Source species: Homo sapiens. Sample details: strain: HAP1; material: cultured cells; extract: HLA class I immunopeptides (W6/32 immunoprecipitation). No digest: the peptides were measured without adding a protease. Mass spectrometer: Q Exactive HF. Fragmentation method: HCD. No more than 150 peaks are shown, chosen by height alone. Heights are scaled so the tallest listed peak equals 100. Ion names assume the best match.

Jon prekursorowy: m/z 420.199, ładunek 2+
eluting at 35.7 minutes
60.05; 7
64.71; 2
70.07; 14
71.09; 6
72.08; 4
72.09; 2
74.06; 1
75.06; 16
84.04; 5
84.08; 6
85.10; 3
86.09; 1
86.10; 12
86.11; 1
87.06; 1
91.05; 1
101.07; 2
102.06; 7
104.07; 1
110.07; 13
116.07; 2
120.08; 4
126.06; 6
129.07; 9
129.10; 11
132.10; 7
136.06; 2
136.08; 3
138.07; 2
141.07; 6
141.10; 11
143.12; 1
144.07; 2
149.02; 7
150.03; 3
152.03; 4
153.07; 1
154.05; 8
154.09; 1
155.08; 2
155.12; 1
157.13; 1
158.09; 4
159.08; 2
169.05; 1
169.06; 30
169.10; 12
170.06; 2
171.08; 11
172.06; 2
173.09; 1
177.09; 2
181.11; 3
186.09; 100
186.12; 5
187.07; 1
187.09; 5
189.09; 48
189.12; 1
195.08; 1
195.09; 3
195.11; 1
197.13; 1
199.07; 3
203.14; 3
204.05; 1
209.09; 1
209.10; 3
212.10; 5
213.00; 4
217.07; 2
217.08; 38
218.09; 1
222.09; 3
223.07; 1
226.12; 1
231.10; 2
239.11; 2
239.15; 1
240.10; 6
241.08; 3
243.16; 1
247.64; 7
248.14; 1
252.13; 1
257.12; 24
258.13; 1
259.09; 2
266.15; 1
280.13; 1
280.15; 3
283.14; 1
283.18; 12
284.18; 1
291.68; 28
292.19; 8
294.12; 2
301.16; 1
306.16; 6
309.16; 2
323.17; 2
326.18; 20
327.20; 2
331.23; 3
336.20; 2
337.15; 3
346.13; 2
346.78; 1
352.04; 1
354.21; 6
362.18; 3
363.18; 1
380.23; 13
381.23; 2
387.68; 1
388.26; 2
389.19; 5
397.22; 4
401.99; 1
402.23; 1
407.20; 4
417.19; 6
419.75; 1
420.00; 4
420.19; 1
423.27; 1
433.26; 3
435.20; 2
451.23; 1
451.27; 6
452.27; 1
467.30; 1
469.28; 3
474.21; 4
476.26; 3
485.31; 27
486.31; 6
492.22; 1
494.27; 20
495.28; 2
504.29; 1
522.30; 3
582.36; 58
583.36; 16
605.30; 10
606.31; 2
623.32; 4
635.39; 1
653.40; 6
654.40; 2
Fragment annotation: 132.10: y1, 189.12: y2, 326.18: y3, 397.22: y4, 494.27: y5, 247.64: y5++, 623.32: y6, 217.08: b2, 346.13: b3, 605.30: y6-H2O, 199.07: b2-H2O, 60.05: a1, 189.09: a2, 306.16: internal-PAH, 363.18: internal-PAHG, 435.20: internal-EPAH, 70.07: imm. P, 84.04: imm. E-H2O, 86.10: imm. L/I, 102.06: imm. E, 110.07: imm. H, 218.09: b2 iso1, 248.14: y5++ iso1, 495.28: y5 iso1, 606.31: y6-H2O iso1
Ranked matches:
#1 SEEPAHGL (prob. 0.99)
Mods: none
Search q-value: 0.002
Protein: Pirin (PIR, O00625)
Protein positions: 107-114
Protein's organism: Homo sapiens
Observed mass: 838.383 Da
Stretches of unproven order: S1-E2